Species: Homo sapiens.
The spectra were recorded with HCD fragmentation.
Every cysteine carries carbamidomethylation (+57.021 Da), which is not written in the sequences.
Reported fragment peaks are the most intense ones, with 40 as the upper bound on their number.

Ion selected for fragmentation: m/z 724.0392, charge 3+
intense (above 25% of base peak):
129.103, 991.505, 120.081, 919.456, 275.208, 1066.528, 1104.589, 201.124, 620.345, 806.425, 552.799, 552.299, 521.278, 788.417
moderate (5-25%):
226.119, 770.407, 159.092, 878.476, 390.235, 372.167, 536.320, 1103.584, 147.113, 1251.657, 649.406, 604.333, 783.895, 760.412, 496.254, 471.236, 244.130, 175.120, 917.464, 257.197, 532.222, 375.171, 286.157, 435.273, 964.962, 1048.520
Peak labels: 120.081 -> immonium F | 129.103 -> y1-H2O | 147.113 -> y1 | 159.092 -> immonium W | 244.130 -> int(DK) | 257.197 -> y2-H2O | 275.208 -> y2 | 286.157 -> int(WV) | 372.167 -> int(GQW) | 375.171 -> int(MDK) | 390.235 -> y3 | 471.236 -> int(GQWV) | 496.254 -> y8++ | 521.278 -> y4 | 532.222 -> int(WVMD) | 552.799 -> y9++ | 604.333 -> b6 | 620.345 -> y5 | 770.407 -> b8-H2O | 783.895 -> y13++ | 788.417 -> b8 | 806.425 -> y6 | 917.464 -> y7-NH3 | 919.456 -> b9 | 964.962 -> y17++ | 991.505 -> y8 | 1048.520 -> b10-H2O | 1066.528 -> b10 | 1104.589 -> y9 | 1251.657 -> y10
Peptide matches:
- KLTSSSPSMFIGQWVMDKK (almost certain, 99%)
Precursor error: -0.2 ppm; Share of listed intensity explained: 81%; Bond coverage: 12 of 18; Protein: Alsin (ALS2, Q96Q42); Precursor neutral mass: 2169.096 Da; Order taken from the database: K1-L2, T3-S6, P7-S8, G12-Q13